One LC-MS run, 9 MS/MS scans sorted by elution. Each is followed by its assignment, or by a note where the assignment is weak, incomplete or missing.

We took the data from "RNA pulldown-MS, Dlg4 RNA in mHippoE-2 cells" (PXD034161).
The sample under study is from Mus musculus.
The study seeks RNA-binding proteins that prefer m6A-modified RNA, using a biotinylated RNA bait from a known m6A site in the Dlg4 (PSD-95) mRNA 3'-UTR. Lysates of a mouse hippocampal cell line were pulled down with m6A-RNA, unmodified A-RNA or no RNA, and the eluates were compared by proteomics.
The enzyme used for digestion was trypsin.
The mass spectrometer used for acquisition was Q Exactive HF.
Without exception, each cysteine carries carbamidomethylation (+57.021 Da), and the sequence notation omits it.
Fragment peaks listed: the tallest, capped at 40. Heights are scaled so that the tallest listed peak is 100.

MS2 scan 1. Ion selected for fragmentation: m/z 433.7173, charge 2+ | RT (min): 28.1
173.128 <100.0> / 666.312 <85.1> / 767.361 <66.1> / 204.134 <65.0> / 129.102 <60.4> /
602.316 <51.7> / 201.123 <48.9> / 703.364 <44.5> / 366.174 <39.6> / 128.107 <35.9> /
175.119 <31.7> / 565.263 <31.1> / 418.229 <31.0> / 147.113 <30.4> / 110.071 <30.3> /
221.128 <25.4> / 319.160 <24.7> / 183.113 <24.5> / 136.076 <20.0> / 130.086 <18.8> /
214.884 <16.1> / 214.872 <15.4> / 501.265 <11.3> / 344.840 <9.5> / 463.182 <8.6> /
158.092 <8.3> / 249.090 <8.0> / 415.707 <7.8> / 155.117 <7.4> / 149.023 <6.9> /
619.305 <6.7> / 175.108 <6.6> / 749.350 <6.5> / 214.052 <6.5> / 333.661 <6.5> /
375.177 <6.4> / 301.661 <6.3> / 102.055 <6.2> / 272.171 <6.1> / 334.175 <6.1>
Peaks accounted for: [(147.113, "y1 +K"), (204.134, "y2 +G"), (319.160, "y3 +D"), (418.229, "y4 +V"), (565.263, "y5 +M[Oxidation]"), (666.312, "y6 +T"), (333.661, "y6^2"), (767.361, "y7 +T"), (201.123, "b2 +VT"), (129.102, "y1-18"), (130.086, "y1-17"), (501.265, "y5-64"), (602.316, "y6-64"), (301.661, "y6-64^2"), (703.364, "y7-64"), (749.350, "y7-18"), (375.177, "y7-18^2"), (183.113, "b2-18"), (173.128, "a2"), (249.090, "internal TM[Oxidation]"), (463.182, "internal TM[Oxidation]VD")]
Candidate: VTTM[Oxidation]VDGK [0.99]
Modified residues: oxidation on M4; Theoretical neutral mass: 865.4215 Da; From protein: E3 ubiquitin-protein ligase TRIM56 (Trim56, Q80VI1); Protein's organism: Mus musculus; Neutral mass: 865.420 Da

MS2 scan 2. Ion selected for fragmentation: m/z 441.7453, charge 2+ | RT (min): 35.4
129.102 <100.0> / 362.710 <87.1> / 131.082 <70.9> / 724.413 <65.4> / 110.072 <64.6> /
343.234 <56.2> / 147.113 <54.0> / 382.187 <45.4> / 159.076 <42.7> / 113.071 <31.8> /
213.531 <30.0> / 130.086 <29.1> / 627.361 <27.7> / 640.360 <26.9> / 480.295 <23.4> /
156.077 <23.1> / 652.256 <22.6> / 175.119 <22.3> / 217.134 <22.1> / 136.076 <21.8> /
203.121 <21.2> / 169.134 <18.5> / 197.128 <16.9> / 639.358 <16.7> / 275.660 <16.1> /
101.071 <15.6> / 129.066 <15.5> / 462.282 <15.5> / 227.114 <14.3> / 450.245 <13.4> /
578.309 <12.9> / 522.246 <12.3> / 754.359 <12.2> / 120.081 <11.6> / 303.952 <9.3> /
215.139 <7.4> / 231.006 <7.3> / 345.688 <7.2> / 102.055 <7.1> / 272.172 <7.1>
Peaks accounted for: [(147.113, "y1 +K"), (343.234, "y3 +PV"), (480.295, "y4 +H"), (627.361, "y5 +F"), (724.413, "y6 +P"), (362.710, "y6^2"), (159.076, "b2 +GT"), (129.102, "y1-18"), (130.086, "y1-17"), (462.282, "y4-18"), (522.246, "b5-18"), (131.082, "a2"), (169.134, "internal PV-28"), (197.128, "internal PV"), (382.187, "internal PFH"), (578.309, "internal PFHPV"), (110.072, "imm. H"), (120.081, "imm. F")]
Candidate: GTPFHPVK [0.99]
Modified residues: none; Theoretical neutral mass: 881.4759 Da; From protein: tRNA (uracil-5-)-methyltransferase homolog A (Trmt2a, Q8BNV1); Protein's organism: Mus musculus; Neutral mass: 881.476 Da

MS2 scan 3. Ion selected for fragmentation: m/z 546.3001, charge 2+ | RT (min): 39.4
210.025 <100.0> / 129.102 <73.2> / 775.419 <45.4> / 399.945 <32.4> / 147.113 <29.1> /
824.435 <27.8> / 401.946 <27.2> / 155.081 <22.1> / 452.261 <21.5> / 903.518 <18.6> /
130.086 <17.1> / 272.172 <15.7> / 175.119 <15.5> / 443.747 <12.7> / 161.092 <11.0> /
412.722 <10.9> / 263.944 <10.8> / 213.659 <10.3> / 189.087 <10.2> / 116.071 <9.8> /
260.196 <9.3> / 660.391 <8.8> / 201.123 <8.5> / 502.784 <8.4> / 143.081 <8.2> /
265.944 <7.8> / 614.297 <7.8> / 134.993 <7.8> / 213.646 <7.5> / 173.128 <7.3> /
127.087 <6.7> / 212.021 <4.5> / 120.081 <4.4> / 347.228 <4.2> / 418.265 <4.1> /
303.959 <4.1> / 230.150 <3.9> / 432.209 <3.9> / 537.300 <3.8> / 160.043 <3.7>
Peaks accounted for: [(147.113, "y1 +K"), (260.196, "y2 +L"), (347.228, "y3 +S"), (418.265, "y4 +A"), (660.391, "y6 +EL"), (775.419, "y7 +D"), (903.518, "y8 +K"), (452.261, "y8^2"), (502.784, "y9^2 +T"), (189.087, "b2 +ST"), (432.209, "b4 +KD"), (129.102, "y1-18"), (130.086, "y1-17"), (443.747, "y8-17^2"), (161.092, "a2"), (537.300, "prec-18^2")]
Candidate: STKDELASLK [0.99]
Modified residues: none; Theoretical neutral mass: 1090.5870 Da; From protein: Liprin-beta-1 (Ppfibp1, Q8C8U0); Protein's organism: Mus musculus; Neutral mass: 1090.586 Da

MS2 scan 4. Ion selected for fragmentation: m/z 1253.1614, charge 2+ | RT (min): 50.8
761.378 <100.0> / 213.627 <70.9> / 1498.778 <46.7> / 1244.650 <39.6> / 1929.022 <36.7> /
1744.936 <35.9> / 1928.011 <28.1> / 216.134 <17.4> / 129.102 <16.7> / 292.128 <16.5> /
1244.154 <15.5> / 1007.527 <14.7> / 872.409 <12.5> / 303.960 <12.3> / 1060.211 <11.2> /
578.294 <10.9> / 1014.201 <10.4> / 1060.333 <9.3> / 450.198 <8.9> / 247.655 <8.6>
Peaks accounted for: [(761.378, "y8"), (1498.778, "y16"), (1928.011, "y20"), (292.128, "b3 +AYG"), (450.198, "b5 +AS"), (578.294, "b6 +K"), (1007.527, "b10"), (1744.936, "b18"), (1929.022, "b20 +PS"), (129.102, "y1-18"), (216.134, "y2-18"), (872.409, "y9-17"), (1244.154, "prec-18^2"), (1244.650, "prec-17^2")]
Candidate: AYGASKPFGKPAGTGLLQPSGGTQSK [0.60]
Neutral mass: 2504.308 Da

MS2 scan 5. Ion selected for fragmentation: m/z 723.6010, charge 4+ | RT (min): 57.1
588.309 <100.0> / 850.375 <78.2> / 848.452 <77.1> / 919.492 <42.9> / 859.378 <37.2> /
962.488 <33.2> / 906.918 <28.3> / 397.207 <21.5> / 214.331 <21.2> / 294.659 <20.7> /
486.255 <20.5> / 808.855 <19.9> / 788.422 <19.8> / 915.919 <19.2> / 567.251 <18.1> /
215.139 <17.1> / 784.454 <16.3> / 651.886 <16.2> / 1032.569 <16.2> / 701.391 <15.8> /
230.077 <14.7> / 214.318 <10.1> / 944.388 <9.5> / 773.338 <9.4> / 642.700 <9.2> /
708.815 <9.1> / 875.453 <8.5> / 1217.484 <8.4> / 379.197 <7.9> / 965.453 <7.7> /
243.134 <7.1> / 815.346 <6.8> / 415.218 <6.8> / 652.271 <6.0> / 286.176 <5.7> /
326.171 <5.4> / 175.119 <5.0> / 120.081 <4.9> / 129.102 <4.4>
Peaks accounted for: [(175.119, "y1 +R"), (588.309, "y5"), (294.659, "y5^2"), (701.391, "y6 +L"), (788.422, "y7 +S"), (875.453, "y8 +S"), (962.488, "y9 +S"), (652.271, "b13^2"), (708.815, "b14^2 +L"), (773.338, "b15^2 +E"), (808.855, "b16^2 +A"), (859.378, "b17^2 +T"), (915.919, "b18^2 +L"), (965.453, "b19^2 +V"), (850.375, "b17-18^2"), (906.918, "b18-18^2"), (215.139, "internal TL"), (243.134, "internal LE"), (286.176, "internal ATL"), (415.218, "internal LEAT")]
Candidate: SQSGHHSADSTHALEATLVSSSLPQSTR [0.90]
Modified residues: none; Theoretical neutral mass: 2890.3805 Da; From protein: StAR-related lipid transfer protein 13 (Stard13, Q923Q2); Protein's organism: Mus musculus; Neutral mass: 2890.375 Da

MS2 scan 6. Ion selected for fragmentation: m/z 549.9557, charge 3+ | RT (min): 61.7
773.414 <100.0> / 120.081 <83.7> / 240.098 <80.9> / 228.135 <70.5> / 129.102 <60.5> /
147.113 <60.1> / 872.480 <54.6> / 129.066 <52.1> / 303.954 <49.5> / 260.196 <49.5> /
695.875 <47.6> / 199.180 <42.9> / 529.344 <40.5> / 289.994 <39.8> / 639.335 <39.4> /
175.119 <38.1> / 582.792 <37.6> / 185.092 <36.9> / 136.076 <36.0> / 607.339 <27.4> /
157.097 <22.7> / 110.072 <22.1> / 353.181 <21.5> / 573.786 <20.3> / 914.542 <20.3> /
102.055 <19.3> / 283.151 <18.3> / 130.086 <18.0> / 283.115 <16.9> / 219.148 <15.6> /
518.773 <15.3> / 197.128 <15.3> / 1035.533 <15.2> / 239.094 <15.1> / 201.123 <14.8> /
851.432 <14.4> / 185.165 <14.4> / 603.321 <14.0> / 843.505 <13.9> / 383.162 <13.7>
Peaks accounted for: [(147.113, "y1 +K"), (260.196, "y2 +I"), (1035.533, "y8"), (582.792, "y9^2 +E"), (639.335, "y10^2 +I"), (695.875, "y11^2 +I"), (129.102, "y1-18"), (130.086, "y1-17"), (573.786, "y9-18^2"), (607.339, "y10-64^2"), (240.098, "b2-18"), (353.181, "b3-18"), (102.055, "a1")]
Candidate: EQIIEM[Oxidation]ELKEEIK [0.99]
Modified residues: oxidation on M6; Theoretical neutral mass: 1646.8437 Da; From protein: Stalled ribosome sensor GCN1 (Gcn1, E9PVA8); Protein's organism: Mus musculus; Neutral mass: 1646.845 Da

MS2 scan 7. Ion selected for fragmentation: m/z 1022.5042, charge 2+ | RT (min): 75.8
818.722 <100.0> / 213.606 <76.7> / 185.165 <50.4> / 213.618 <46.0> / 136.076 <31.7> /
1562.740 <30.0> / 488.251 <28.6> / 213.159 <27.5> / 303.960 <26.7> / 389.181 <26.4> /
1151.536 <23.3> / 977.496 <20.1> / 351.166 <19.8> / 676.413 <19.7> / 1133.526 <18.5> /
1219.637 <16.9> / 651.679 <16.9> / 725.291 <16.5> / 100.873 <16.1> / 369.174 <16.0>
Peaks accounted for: [(676.413, "y6"), (977.496, "y9 +GED"), (1219.637, "y11 +IE"), (1562.740, "y15"), (369.174, "b3 +[Gln->pyro-Glu]-QKE"), (351.166, "b3-18")]
Candidate: [Gln->pyro-Glu]-QKELGNGDIEGEDAFLLGR [0.90]
Modified residues: cyclisation to pyroglutamate on the N-terminus; Theoretical neutral mass: 2042.9909 Da; From protein: Leucine zipper protein 1 (Luzp1, Q8R4U7); Protein's organism: Mus musculus; Neutral mass: 2042.994 Da

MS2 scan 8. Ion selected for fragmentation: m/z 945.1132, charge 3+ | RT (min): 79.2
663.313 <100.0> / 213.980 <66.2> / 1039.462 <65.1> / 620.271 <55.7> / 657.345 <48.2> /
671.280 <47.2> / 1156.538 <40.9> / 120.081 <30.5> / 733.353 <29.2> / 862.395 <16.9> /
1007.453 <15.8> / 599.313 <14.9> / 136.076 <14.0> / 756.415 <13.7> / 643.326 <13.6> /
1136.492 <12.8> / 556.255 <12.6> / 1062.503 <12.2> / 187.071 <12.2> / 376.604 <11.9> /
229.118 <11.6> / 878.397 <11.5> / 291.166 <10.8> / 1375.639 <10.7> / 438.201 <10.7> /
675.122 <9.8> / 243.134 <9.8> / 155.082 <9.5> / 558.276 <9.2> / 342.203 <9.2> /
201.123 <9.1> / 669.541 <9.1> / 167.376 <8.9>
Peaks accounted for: [(291.166, "y3 +SGK"), (438.201, "y4 +M[Oxidation]"), (663.313, "y6 +PQ"), (878.397, "y8 +SQ"), (1007.453, "y9 +E"), (1136.492, "y10 +E"), (1039.462, "y20^2"), (657.345, "b6"), (756.415, "b7 +V"), (599.313, "y6-64"), (342.203, "internal DLL"), (556.255, "internal PGACGL")]
Candidate: VSDLLEVPGACGLDLSAEESQPQM[Oxidation]SGK [0.90]
Modified residues: oxidation on M24; Theoretical neutral mass: 2832.3157 Da; From protein: ATP-dependent DNA helicase Q4 (Recql4, Q75NR7); Protein's organism: Mus musculus; Neutral mass: 2832.318 Da

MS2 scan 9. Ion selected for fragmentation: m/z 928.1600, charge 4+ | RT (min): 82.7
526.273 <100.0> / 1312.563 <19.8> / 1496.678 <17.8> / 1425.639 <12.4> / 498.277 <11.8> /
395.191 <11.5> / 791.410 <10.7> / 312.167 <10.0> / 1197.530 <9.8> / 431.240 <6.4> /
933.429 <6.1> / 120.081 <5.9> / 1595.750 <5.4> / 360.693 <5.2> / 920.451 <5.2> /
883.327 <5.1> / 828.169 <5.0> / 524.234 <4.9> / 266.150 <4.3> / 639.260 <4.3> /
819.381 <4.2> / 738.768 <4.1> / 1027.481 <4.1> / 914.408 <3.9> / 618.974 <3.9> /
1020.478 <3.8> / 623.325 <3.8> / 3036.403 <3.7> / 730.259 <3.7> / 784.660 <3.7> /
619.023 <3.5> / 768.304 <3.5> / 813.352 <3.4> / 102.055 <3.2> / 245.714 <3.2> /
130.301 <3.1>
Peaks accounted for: [(431.240, "y3 +HFK"), (819.381, "y6 +CDL"), (933.429, "y7 +N"), (1197.530, "y9 +TY"), (1312.563, "y10 +D"), (1425.639, "y11 +I"), (1496.678, "y12 +A"), (1595.750, "y13 +V"), (1020.478, "y17^2"), (526.273, "b5"), (623.325, "b6 +P"), (312.167, "b6^2"), (360.693, "b7^2 +P"), (791.410, "b8 +A"), (920.451, "b9 +E"), (498.277, "a5"), (266.150, "internal PPA"), (395.191, "internal PPAE"), (524.234, "internal PPAEE"), (639.260, "internal PPAEED"), (102.055, "imm. E"), (120.081, "imm. F")]
Candidate: GRSPQPPAEEDEDDFDDTLVAIDTYNCDLHFK [0.90]
Modified residues: only the fixed ones; Theoretical neutral mass: 3708.6162 Da; From protein: Heterogeneous nuclear ribonucleoprotein U-like protein 1 (Hnrnpul1, Q8VDM6); Protein's organism: Mus musculus; Neutral mass: 3708.611 Da